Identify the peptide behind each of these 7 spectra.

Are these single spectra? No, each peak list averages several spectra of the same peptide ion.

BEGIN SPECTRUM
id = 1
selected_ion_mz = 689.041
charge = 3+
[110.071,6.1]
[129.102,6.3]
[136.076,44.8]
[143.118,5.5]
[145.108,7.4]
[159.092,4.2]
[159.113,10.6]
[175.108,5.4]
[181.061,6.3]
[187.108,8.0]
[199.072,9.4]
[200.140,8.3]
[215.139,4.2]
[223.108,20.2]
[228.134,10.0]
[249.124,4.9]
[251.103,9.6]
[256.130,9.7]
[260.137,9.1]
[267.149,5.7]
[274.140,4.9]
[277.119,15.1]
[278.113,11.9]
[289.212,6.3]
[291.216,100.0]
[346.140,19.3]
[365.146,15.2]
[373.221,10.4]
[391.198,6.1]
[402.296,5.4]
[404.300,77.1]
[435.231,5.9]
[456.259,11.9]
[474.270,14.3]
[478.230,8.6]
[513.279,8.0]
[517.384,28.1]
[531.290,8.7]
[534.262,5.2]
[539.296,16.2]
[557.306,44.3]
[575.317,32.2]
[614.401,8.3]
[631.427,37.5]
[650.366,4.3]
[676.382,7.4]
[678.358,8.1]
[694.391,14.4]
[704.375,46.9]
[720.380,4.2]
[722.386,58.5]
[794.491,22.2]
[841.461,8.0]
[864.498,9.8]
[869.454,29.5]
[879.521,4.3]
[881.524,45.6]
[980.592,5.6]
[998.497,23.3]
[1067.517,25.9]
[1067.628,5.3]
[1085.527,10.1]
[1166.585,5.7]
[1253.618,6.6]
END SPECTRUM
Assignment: (itraq4)-DLTTFFESVSYNLIK(itraq4)
Est. probability: 99%
PTMs: an iTRAQ 4-plex tag on the N-terminus and an iTRAQ 4-plex tag on K15 | Elemental formula: C91[13C]6H149N19[15N]2O28 | Calculated monoisotopic mass: 2064.1023 Da | Intensity explained: 86% | Order not shown by the fragments: none
Fragment ions:
  136.08 Imm-Y
  145.11 intact tag
  159.11 int. SV-CO
  187.11 int. SV
  200.14 int. NL-CO
  215.14 int. LT
  223.11 int. SY-CO
  228.13 int. NL
  249.12 int. TF
  251.10 int. SY
  256.13 int. SVS-H2O
  260.14 b1
  274.14 int. SVS
  277.12 int. FE
  278.11 int. YN
  291.22 y1
  365.15 int. SYN
  373.22 b2
  391.20 int. YNL
  404.30 y2
  456.26 b3-H2O
  474.27 b3
  478.23 int. SYNL
  517.38 y3
  531.29 y12+++
  557.31 b4-H2O
  575.32 b4
  614.40 y4-NH3
  631.43 y4
  694.39 a5
  704.38 b5-H2O
  722.39 b5
  794.49 y5
  841.46 a6
  864.50 y6-NH3
  869.45 b6
  881.52 y6
  980.59 y7
  998.50 b7
  1067.52 b8-H2O
  1067.63 y8
  1085.53 b8
  1166.59 b9-H2O
  1253.62 b10-H2O

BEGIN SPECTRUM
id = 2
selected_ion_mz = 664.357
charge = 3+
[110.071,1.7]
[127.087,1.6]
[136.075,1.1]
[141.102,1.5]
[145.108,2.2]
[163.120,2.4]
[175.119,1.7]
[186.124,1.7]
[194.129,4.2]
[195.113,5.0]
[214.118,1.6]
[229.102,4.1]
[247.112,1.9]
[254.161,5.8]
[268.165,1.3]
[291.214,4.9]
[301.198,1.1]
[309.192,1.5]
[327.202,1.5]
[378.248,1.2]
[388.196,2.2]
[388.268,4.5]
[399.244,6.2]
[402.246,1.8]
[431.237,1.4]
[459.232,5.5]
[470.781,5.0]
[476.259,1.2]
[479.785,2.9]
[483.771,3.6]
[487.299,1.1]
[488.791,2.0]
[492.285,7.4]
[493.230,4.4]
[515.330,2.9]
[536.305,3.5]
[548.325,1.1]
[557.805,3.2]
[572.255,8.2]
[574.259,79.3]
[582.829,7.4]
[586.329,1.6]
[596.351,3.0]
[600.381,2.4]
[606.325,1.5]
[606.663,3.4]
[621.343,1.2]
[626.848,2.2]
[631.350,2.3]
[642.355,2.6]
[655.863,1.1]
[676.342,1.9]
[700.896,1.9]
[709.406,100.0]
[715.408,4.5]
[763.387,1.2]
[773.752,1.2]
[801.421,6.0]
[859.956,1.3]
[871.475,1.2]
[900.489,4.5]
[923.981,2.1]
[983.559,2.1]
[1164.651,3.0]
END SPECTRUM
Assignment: (itraq4)-ENADPRPPVQFPNLPR
Est. probability: 90%
PTMs: an iTRAQ 4-plex tag on the N-terminus | Elemental formula: C86[13C]3H139N26[15N]O25 | Calculated monoisotopic mass: 1990.0506 Da | Intensity explained: 62% | Order not shown by the fragments: E1-N2, P5-R6, P7-V9, Q10-F11, P12-P15
Fragment ions:
  145.11 intact tag
  175.12 y1
  195.11 int. PP
  254.16 y2-H2O
  388.20 b2
  431.24 a3
  459.23 b3
  574.26 b4
  582.83 y10++
  596.35 y5
  700.90 y12-NH3++
  709.41 y12++
  871.48 y7
  1164.65 y10

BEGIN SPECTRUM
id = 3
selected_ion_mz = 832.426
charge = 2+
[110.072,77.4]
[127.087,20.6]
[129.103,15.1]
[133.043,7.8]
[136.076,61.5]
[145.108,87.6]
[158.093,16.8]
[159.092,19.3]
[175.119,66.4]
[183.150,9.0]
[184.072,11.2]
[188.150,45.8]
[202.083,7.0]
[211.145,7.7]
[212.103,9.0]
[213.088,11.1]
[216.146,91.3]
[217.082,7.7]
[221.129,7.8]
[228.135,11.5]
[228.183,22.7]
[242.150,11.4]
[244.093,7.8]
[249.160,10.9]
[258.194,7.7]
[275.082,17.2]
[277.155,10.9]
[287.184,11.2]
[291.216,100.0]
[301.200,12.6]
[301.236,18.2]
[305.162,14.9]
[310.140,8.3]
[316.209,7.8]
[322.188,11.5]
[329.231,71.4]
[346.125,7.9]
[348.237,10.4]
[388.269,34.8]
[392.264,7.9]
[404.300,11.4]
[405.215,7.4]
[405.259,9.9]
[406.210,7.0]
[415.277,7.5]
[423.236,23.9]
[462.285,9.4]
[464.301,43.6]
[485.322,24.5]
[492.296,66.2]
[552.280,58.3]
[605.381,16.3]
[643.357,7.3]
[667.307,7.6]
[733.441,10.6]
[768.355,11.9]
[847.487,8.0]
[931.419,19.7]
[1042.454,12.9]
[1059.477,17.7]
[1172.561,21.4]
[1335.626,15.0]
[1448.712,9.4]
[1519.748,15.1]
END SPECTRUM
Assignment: (itraq4)-ALYLQYTDETFR
Est. probability: 99%
PTMs: an iTRAQ 4-plex tag on the N-terminus | Elemental formula: C74[13C]3H114N17[15N]O23 | Calculated monoisotopic mass: 1662.8375 Da | Intensity explained: 61% | Order not shown by the fragments: none
Fragment ions:
  136.08 Imm-Y
  145.11 intact tag
  158.09 y1-NH3
  175.12 y1
  188.15 a1
  216.15 b1
  217.08 int. TD
  242.15 int. LQ
  249.16 int. LY-CO
  277.16 int. LY
  301.24 a2
  305.16 y2-NH3
  322.19 y2
  329.23 b2
  346.13 int. TDE
  405.22 int. YLQ
  406.21 y3-NH3
  423.24 y3
  464.30 a3
  492.30 b3
  552.28 y4
  605.38 b4
  667.31 y5
  733.44 b5
  768.36 y6
  931.42 y7
  1042.45 y8-NH3
  1059.48 y8
  1172.56 y9
  1335.63 y10
  1448.71 y11

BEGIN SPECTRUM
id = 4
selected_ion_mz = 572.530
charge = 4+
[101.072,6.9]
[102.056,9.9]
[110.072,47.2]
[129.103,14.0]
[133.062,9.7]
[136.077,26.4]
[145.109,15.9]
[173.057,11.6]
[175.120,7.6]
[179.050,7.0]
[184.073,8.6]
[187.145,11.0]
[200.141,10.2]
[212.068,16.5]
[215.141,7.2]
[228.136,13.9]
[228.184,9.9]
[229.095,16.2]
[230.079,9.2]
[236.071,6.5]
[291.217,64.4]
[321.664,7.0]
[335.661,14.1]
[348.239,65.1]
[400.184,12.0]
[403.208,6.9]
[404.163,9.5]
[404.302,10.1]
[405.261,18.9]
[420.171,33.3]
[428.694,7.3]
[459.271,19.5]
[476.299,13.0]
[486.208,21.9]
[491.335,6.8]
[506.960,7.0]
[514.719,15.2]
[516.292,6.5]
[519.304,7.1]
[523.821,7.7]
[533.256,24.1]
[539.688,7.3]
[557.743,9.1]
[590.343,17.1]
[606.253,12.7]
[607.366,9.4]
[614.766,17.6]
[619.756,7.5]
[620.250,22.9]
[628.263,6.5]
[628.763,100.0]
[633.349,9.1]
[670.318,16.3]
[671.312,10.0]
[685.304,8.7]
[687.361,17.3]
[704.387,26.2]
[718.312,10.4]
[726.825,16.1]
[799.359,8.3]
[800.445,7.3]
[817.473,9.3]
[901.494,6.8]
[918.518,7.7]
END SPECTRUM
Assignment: (itraq4)-C(cam)DIHEGDGNNITINNQGK(itraq4)
Est. probability: 99%
PTMs: an iTRAQ 4-plex tag on the N-terminus, carbamidomethylation on C1 and an iTRAQ 4-plex tag on K18 | Elemental formula: C87[13C]6H151N29[15N]2O34S | Calculated monoisotopic mass: 2286.0902 Da | Intensity explained: 73% | Order not shown by the fragments: C1-D2
Fragment ions:
  101.07 Imm-Q
  102.06 Imm-E
  110.07 Imm-H
  145.11 intact tag
  173.06 int. GD
  187.15 int. IT-CO
  200.14 int. NI-CO
  215.14 int. IT
  228.14 int. NI
  229.10 int. NN
  230.08 int. GDG
  291.22 y1
  335.66 b4++
  348.24 y2
  400.18 b5++
  420.17 b2
  428.69 b6++
  459.27 y3-NH3
  476.30 y3
  486.21 b7++
  514.72 b8++
  533.26 b3
  590.34 y4
  619.76 b10-H2O++
  620.25 b10-NH3++
  628.76 b10++
  670.32 b4
  671.31 b4 isotope
  685.30 b11++
  687.36 y5-NH3
  704.39 y5
  726.83 b12-H2O++
  799.36 b5
  800.45 y6-NH3
  817.47 y6
  901.49 y7-NH3
  918.52 y7

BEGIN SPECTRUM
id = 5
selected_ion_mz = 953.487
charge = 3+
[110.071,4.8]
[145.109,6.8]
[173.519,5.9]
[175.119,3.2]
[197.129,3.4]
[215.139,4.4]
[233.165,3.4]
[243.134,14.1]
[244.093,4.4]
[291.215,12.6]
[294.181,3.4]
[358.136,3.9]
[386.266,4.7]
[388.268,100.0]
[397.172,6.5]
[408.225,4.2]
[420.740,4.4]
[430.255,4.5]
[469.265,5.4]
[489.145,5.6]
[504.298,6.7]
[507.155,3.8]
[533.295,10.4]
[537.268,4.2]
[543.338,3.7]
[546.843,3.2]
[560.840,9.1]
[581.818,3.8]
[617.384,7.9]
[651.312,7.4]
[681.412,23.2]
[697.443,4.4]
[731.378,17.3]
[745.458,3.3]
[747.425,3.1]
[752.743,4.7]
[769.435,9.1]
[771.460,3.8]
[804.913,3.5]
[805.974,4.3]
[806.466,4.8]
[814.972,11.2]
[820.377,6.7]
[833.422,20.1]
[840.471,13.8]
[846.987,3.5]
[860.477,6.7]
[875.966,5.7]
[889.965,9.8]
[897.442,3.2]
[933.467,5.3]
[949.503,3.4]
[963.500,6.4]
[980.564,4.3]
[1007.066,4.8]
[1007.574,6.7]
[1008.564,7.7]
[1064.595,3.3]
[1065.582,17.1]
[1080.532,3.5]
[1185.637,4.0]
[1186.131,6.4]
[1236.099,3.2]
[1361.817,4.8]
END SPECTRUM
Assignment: (itraq4)-ERIPEAPAGPPSDFGLFLSDDDPK(itraq4)
Est. probability: 99%
PTMs: an iTRAQ 4-plex tag on the N-terminus and an iTRAQ 4-plex tag on K24 | Elemental formula: C123[13C]6H196N30[15N]2O41 | Calculated monoisotopic mass: 2857.4378 Da | Intensity explained: 57% | Order not shown by the fragments: E1-R2, P4-E5, P11-D13, S19-D22
Fragment ions:
  145.11 intact tag
  291.22 y1
  388.27 y2
  397.17 int. PPSD
  420.74 b6++
  430.26 b2
  469.27 b7++
  533.30 b9++
  543.34 b3
  581.82 b10++
  731.38 b13++
  769.44 b5
  804.91 b14++
  820.38 y6
  833.42 b15++
  840.47 b6
  889.97 b16++
  897.44 y15++
  933.47 y7
  963.50 b17++
  980.56 a8
  1008.56 b8
  1065.58 b9
  1080.53 y8
  1236.10 b22++

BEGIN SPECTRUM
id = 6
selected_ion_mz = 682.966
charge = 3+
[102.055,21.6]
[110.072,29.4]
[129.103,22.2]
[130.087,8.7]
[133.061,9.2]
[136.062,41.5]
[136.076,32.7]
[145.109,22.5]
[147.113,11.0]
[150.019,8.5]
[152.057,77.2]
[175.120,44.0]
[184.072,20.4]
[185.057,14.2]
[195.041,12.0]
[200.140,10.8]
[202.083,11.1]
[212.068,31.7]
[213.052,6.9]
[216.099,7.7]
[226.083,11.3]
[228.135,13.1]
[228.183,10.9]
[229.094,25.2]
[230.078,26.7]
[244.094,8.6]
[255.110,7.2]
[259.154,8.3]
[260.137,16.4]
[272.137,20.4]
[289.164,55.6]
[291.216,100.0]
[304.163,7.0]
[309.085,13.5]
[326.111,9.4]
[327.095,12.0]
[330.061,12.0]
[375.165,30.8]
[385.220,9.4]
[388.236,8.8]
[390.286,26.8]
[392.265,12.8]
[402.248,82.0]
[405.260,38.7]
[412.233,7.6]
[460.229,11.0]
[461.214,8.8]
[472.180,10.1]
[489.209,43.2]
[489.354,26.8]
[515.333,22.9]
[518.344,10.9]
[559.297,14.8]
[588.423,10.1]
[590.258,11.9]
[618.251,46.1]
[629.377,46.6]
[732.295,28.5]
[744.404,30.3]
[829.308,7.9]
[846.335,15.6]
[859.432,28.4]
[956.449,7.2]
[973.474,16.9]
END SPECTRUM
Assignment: (itraq4)-DDNENNNNNDDNIINR
Est. probability: 99%
PTMs: an iTRAQ 4-plex tag on the N-terminus | Elemental formula: C75[13C]3H123N28[15N]O36 | Calculated monoisotopic mass: 2045.8757 Da | Intensity explained: 52% | Order not shown by the fragments: none
Fragment ions:
  102.06 Imm-E
  145.11 intact tag
  175.12 y1
  200.14 int. NI-CO
  202.08 int. DN-CO
  216.10 int. NE-CO
  226.08 int. NE-H2O
  228.14 int. NI
  229.09 int. NN
  230.08 int. DN
  244.09 int. NE
  260.14 b1
  272.14 y2-NH3
  289.16 y2
  375.17 b2
  385.22 y3-NH3
  402.25 y3
  461.21 a3
  472.18 b3-NH3
  489.21 b3
  515.33 y4
  590.26 a4
  618.25 b4
  629.38 y5
  732.30 b5
  744.40 y6
  829.31 b6-NH3
  846.34 b6
  859.43 y7
  956.45 y8-NH3
  973.47 y8

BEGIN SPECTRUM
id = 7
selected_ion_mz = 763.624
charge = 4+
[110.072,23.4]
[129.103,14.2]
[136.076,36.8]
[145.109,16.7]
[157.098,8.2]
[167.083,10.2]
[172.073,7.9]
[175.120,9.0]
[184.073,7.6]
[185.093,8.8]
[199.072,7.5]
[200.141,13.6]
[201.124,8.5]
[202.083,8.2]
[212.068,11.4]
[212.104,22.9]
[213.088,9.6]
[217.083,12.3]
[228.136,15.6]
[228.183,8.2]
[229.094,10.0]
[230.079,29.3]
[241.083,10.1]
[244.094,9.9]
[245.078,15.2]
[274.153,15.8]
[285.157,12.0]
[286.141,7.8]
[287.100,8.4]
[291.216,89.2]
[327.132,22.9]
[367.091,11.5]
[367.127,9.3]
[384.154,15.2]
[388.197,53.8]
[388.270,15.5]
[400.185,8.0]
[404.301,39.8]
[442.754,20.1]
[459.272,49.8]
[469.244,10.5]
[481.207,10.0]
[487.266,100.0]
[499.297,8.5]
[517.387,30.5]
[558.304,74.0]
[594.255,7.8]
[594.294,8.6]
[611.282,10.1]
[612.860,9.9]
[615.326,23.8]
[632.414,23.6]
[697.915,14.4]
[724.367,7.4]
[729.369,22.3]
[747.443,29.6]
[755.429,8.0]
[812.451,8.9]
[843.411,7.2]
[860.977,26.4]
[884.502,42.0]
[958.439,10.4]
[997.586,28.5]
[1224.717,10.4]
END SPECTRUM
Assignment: (itraq4)-ENVAGNNDEEDPNDGINILHDDLLK(itraq4)
Est. probability: 99%
PTMs: an iTRAQ 4-plex tag on the N-terminus and an iTRAQ 4-plex tag on K25 | Elemental formula: C122[13C]6H203N35[15N]2O49 | Calculated monoisotopic mass: 3050.4672 Da | Intensity explained: 83% | Order not shown by the fragments: E9-D11, G15-I16, N17-I18
Fragment ions:
  110.07 Imm-H
  145.11 intact tag
  172.07 int. GN
  185.09 int. DP-CO
  200.14 int. IN-CO
  202.08 int. ND-CO
  212.10 int. PN
  213.09 int. DP
  217.08 int. DE-CO
  228.14 int. IN
  229.09 int. NN
  230.08 int. ND
  245.08 int. DE
  274.15 b1
  285.16 int. NVA
  286.14 int. DGI
  287.10 int. NDG
  291.22 y1
  327.13 int. DPN
  384.15 int. PNDG
  388.20 b2
  400.19 int. NDGI
  404.30 y2
  442.75 y6++
  459.27 a3
  481.21 int. LHDD
  487.27 b3
  499.30 y7++
  517.39 y3
  558.30 b4
  611.28 int. PNDGIN
  612.86 y9++
  615.33 b5
  632.41 y4
  697.92 y11++
  729.37 b6
  747.44 y5
  755.43 y12++
  812.45 y13++
  843.41 b7
  860.98 y14++
  884.50 y6
  958.44 b8
  997.59 y7
  1224.72 y9

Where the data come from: The material is from Plasmodium falciparum. Precursors were fragmented using HCD.